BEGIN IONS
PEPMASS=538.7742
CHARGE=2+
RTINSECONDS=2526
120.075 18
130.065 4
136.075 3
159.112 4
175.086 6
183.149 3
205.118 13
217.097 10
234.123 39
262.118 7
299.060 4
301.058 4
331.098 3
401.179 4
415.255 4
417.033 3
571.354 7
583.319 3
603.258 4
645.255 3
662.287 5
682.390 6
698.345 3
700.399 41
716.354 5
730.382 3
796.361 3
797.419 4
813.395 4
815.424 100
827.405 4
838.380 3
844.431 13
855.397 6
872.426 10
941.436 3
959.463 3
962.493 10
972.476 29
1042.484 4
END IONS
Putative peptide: NFDERPISV (confident, 99%)
PTMs: none; Calculated mass: 1075.5298 Da; Share of listed intensity explained: 67%; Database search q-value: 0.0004; Neutral mass: 1075.534 Da; Order not shown by the fragments: P6-I7
Fragment matches: 205.118 y2 | 234.123 a2 | 262.118 b2 | 401.179 internal-DER | 415.255 y4 | 571.354 y5 | 662.287 b5 | 682.390 y6-18 | 700.399 y6 | 797.419 y7-18 | 815.424 y7 | 844.431 a7 | 855.397 b7-17 | 872.426 b7 | 959.463 b8 | 962.493 y8

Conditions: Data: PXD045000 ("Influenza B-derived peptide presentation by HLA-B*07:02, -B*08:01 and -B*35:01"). Sample from Homo sapiens. Conditions of this sample: strain: C1R.B*35:01; material: B-lymphoblastoid cells; genotype: transfected with HLA-B*35:01; treatment: uninfected; extract: HLA class I peptides immunopurified with W6/32 antibody; fraction: pool 6. Undigested sample; no protease applied. Instrument for these spectra: Q Exactive.